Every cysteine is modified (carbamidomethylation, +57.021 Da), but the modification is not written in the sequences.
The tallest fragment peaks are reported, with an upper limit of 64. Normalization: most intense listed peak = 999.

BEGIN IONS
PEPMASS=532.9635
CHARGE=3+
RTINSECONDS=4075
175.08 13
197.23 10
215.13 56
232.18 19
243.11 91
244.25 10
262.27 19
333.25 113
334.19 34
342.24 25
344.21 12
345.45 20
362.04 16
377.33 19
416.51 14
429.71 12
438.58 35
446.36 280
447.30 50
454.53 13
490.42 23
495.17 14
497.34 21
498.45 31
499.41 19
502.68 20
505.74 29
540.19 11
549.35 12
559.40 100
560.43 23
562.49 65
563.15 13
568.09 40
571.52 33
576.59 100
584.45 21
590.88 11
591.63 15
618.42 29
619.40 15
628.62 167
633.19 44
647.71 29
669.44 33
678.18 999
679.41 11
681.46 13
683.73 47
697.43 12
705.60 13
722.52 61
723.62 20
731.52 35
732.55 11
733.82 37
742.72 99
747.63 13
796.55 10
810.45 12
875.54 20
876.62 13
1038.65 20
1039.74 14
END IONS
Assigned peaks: 333.25 is y3 +TGR, 446.36 is y4 +I, 559.40 is y5 +L, 722.52 is y6 +Y, 571.52 is y9^2 +KYQ, 628.62 is y10^2 +N, 678.18 is y11^2 +V, 742.72 is y12^2 +E, 243.11 is b2 +LE, 342.24 is b3 +V, 584.45 is b5 +NK, 875.54 is b7 +YQ, 438.58 is b7^2, 576.59 is b9^2 +YL, 633.19 is b10^2 +I, 498.45 is y8-18^2, 562.49 is y9-18^2, 447.30 is y4 13C, 560.43 is y5 13C, 723.62 is y6 13C, 876.62 is b7 13C
Sequence: LEVNKYQYLITGR, 99%
Molecular formula: C73H117N19O21; Precursor error: +1.0 ppm; Explained intensity: 74%; From protein: Metalloproteinase inhibitor 3 (TIMP3, P26652); Species: Gallus gallus; Order not shown by the fragments: Y6-Q7, T11-R13

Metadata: The sample analysed here came from Gallus gallus. Sample conditions: strain: Lohmann Tradition laying hens; material: egg vitelline membrane; time: 28 days storage; treatment: storage at 20 °C. Cleaved with trypsin. Spectra from LTQ Orbitrap Velos. Fragment tolerance: 0.5 m/z.